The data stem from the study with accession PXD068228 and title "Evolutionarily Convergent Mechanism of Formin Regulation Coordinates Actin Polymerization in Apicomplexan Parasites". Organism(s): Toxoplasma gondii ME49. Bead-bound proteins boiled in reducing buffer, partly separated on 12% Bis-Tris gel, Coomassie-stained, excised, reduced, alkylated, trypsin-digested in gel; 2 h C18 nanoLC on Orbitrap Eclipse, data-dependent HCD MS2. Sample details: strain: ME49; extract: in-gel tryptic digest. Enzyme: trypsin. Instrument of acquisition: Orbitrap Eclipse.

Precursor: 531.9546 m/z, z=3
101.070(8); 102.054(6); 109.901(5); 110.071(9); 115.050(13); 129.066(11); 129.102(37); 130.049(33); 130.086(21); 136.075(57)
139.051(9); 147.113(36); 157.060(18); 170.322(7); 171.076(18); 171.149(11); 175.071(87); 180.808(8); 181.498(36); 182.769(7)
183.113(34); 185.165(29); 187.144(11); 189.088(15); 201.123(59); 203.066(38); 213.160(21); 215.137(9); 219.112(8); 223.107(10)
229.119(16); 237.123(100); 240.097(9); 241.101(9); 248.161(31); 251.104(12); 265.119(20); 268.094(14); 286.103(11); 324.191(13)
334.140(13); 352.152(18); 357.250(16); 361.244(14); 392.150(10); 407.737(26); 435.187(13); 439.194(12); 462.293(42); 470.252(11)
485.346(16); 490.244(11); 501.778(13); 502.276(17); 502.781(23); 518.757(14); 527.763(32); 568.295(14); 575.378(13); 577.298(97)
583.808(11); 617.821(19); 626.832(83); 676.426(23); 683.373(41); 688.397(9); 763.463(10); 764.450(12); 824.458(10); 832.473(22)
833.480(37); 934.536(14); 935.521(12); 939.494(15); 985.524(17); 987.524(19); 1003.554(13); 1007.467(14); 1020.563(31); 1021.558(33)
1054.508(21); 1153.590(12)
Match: EVIVVDDHSDKPIK
Confidence: 99%
Modified residues: none
Formula: C70H116N18O24
Calculated monoisotopic mass: 1592.8410 Da
Mass error: +0.6 ppm
Backbone bonds with an ion: 9 of 13
Organism: Toxoplasma gondii
Peaks accounted for: [(102.054, "a1"), (110.071, "imm(H)"), (129.102, "y1-18"), (130.086, "y1-17"), (147.113, "y1"), (201.123, "a2"), (229.119, "b2"), (324.191, "b3-18"), (357.250, "y3"), (470.252, "y8^2"), (485.346, "y4"), (518.757, "y9-18^2"), (527.763, "y9^2"), (568.295, "y10-18^2"), (577.298, "y10^2"), (617.821, "y11-18^2"), (626.832, "y11^2"), (683.373, "y12^2"), (824.458, "y7"), (939.494, "y8"), (1153.590, "y10")]